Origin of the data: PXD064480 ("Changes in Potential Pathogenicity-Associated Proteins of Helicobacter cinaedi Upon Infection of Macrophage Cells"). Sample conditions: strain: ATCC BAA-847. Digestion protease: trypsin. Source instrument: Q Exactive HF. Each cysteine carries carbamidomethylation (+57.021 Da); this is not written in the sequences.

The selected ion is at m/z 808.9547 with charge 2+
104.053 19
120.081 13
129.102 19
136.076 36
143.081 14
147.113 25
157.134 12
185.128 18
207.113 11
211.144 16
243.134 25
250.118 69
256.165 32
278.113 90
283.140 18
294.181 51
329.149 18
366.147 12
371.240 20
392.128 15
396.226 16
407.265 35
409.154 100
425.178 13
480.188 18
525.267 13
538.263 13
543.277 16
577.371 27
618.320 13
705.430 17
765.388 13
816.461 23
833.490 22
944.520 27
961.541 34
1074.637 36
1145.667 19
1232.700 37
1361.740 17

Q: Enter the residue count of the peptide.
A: 15 residues long.

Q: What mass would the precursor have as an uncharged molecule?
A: 1615.895 Da, calculated as (m/z − 1.00728) × 2.

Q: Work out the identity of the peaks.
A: 147.113 is y1, 294.181 is y2, 407.265 is y3, 577.371 is y5, 705.430 is y6, 833.490 is y7, 961.541 is y8, 1074.637 is y9, 1145.667 is y10, 1232.700 is y11, 1361.740 is y12, 143.081 is b2, 256.165 is b3, 543.277 is b6, 129.102 is y1-H2O, 816.461 is y7-NH3, 944.520 is y8-NH3, 525.267 is b6-H2O, 157.134 is internal AL-CO, 185.128 is internal AL, 243.134 is internal LE, 120.081 is imm(F)

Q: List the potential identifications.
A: AALESALQQQGIIFK, probability 99%